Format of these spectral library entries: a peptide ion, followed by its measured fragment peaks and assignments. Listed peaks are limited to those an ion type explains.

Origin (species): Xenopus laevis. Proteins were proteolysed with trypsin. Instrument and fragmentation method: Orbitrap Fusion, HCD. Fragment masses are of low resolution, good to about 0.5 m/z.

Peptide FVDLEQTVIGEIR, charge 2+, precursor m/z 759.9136
[175.07, 2681] (y1)
[219.12, 10000] (a2)
[229.11, 1285] (b2-H2O)
[247.10, 3174] (b2)
[288.25, 2817] (y2)
[362.17, 7427] (b3)
[363.14, 2056] (b3 isotope)
[447.21, 1536] (a4)
[474.23, 4529] (y4)
[587.31, 4290] (y5)
[588.32, 2141] (y5 isotope)
[604.33, 1142] (b5)
[686.30, 3748] (y6)
[687.36, 1510] (y6 isotope)
[787.41, 4253] (y7)
[788.36, 2059] (y7 isotope)
[898.43, 1660] (y8-NH3)
[915.49, 7378] (y8)
[916.50, 4336] (y8 isotope)
[1044.45, 5908] (y9)
[1157.68, 2015] (y10)
[1158.67, 1196] (y10 isotope)
[1272.64, 6274] (y11)
[1273.62, 4983] (y11 isotope)
Reliability: 0.99